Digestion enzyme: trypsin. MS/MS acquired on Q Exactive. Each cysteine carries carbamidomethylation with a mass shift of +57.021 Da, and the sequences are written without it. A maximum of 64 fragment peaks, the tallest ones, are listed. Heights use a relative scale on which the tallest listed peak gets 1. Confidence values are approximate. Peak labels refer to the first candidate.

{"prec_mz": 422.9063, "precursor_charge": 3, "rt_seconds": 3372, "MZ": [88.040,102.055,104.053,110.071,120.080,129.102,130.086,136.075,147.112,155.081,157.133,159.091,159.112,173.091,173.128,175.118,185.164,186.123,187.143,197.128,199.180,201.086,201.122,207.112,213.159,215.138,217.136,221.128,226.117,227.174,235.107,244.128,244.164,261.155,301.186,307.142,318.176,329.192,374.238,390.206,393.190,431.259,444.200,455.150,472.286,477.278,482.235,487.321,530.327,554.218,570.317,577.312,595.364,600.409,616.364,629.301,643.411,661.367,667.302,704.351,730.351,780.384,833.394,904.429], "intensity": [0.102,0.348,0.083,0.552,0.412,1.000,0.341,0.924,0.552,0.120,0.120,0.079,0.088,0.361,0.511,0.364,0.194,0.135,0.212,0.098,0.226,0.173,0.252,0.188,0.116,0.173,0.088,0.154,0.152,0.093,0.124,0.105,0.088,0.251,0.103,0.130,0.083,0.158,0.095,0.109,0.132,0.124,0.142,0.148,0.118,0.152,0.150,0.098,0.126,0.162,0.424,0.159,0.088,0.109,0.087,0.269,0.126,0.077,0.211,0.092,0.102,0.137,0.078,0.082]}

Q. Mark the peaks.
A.
* 88.040 = immonium D
* 110.071 = immonium H
* 129.102 = y(1)-H2O
* 130.086 = y(1)-NH3
* 147.112 = y(1)
* 173.128 = a(2)
* 201.122 = b(2)
* 244.128 = y(2)-NH3
* 244.164 = y(4)^2+
* 261.155 = y(2)
* 374.238 = y(3)
* 455.150 = int SDDH
* 487.321 = y(4)
* 577.312 = y(10)^2+
* 600.409 = y(5)
* 667.302 = b(6)
* 780.384 = b(7)

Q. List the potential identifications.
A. LSDDHVLILNK (confidence 0.99)

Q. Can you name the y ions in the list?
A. y1, y2, y3, y4, y5 and y10.